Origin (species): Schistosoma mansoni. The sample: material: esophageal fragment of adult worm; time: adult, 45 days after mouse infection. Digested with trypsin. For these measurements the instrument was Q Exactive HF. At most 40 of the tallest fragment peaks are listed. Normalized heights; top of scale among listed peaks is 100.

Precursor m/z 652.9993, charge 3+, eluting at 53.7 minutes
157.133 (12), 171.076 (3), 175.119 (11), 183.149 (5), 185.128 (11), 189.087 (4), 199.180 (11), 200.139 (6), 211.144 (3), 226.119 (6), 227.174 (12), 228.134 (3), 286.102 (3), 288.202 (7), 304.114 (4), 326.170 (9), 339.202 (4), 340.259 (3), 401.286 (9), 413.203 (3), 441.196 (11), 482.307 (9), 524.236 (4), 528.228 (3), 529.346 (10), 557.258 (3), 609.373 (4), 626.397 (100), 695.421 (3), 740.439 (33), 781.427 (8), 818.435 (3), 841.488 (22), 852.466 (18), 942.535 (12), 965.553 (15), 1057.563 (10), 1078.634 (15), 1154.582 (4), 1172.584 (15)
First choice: LASTDSPLDDTTNPQLIR 99%
Mods: none | Formula: C82H137N23O32 | Calculated mass: 1955.9800 Da | Neutral mass: 1955.976 Da | Order not fixed by the main ion series: L1-A2, S3-L8
Identified fragments:
m/z 157.13: a2
m/z 171.08: int. ST-H2O
m/z 175.12: y1
m/z 183.15: int. PL-CO
m/z 185.13: b2
m/z 189.09: int. ST
m/z 211.14: int. PL
m/z 226.12: int. PQ
m/z 286.10: int. STD-H2O
m/z 288.20: y2
m/z 304.11: int. STD
m/z 326.17: int. PLD
m/z 339.20: int. PQL
m/z 401.29: y3
m/z 413.20: int. DSPL
m/z 441.20: int. PLDD
m/z 529.35: y4
m/z 557.26: b6-H2O
m/z 609.37: y5-NH3
m/z 626.40: y5
m/z 740.44: y6
m/z 841.49: y7
m/z 942.54: y8
m/z 1057.56: y9
m/z 1154.58: y10-H2O
m/z 1172.58: y10
Further peaks fit a co-eluting peptide: LIIIANNAPPLR (2+, m/z 652.91): b2 227.17, b3 340.26, y4 482.31, y7 781.43, y8 852.47, y9 965.55, y10 1078.63